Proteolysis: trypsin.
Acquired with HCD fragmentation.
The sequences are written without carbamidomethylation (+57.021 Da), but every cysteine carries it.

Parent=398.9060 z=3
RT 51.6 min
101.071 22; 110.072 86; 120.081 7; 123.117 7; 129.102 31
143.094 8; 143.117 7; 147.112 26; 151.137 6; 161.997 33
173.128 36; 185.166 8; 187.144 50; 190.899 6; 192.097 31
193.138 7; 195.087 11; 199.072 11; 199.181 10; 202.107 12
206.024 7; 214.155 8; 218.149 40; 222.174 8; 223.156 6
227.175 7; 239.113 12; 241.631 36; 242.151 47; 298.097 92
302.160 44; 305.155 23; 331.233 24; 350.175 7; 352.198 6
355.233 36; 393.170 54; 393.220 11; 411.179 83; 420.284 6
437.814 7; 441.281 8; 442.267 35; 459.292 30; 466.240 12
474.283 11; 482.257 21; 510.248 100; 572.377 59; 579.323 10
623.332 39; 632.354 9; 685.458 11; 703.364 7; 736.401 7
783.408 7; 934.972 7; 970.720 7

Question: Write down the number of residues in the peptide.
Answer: Peptide length = 10 residues.

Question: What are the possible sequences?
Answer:
  HCIVLLQIAK: 99%

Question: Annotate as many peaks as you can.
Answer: y1+ (147.11), y2+ (218.15), y3+ (331.23), y4+ (459.29), y5+ (572.38), y6+ (685.46), b2+ (298.10), b3+ (411.18), b4+ (510.25), b5+ (623.33), y1-H2O+ (129.10), y4-H2O+ (441.28), y4-NH3+ (442.27), b3-H2O+ (393.17), a4+ (482.26), internal LL-CO (199.18), internal LQ-CO (214.16), internal LL (227.18), internal LQ (242.15), internal LLQ (355.23), imm Q (101.07), imm H (110.07)

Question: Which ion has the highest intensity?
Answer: At m/z 510.248 the ion is b4+, which denotes the first 4 residues (HCIV), charge 1+.

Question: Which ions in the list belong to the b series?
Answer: b2, b3, b4 and b5.